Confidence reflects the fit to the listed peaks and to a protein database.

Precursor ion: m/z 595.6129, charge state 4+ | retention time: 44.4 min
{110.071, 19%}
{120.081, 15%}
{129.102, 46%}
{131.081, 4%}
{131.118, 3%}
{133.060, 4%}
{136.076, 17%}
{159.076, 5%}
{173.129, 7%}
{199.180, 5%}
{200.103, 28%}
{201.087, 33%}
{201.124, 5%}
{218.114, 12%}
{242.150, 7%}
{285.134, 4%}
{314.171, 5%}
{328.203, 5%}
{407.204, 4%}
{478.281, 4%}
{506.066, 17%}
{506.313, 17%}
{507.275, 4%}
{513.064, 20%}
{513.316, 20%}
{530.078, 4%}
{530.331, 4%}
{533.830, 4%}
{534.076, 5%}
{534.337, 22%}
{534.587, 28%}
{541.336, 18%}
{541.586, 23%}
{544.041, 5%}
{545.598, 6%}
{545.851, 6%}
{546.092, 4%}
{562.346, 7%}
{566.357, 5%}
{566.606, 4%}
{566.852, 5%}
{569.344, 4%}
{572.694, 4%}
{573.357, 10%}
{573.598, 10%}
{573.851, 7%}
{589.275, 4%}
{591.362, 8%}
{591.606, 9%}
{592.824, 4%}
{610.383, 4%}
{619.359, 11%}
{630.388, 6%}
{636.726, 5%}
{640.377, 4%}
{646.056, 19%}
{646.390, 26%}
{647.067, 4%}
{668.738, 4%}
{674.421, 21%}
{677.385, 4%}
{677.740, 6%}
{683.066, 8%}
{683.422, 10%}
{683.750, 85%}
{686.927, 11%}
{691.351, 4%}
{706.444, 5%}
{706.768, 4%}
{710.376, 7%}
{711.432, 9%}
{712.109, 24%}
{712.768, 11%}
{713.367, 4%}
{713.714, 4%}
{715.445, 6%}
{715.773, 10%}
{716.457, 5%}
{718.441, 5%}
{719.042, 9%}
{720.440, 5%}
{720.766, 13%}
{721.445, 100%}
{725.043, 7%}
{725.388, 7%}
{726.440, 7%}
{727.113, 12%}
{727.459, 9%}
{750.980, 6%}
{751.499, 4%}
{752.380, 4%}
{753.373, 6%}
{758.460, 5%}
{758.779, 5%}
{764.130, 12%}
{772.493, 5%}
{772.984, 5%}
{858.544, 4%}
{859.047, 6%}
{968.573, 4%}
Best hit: RYSVIVKSRGIIKSKGYILQA
Certainty: confident
Chemical formula: C109H187N31O28
Error: +2.6 ppm
Explained intensity: 38%
Bond coverage: 10 of 20
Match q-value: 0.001
Measured neutral mass: 2378.422 Da
Fragment assignments: 721.445 b19+++, 683.750 b18+++, 201.087 y2-NH3, 200.103 y2-H2O, 646.390 b17+++ isotope, 646.056 b17+++, 136.076 immonium Y, 764.130 b20+++, 218.114 y2, 619.359 b5, 686.927 b12++, 591.362 precursor-NH3++++, 630.388 b11++, 859.047 b15++ isotope, 750.980 b13++, 758.460 y14-H2O++, 314.171 y3-NH3, 858.544 b15++, 968.573 b17++, 572.694 b15+++, 407.204 b3

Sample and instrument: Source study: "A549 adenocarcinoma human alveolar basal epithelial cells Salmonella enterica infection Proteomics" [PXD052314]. The study's record names Escherichia coli and Homo sapiens. Experimental condition: strain: A549; material: cells. Protease: none. MS/MS on Orbitrap Exploris 480, fragmentation by HCD.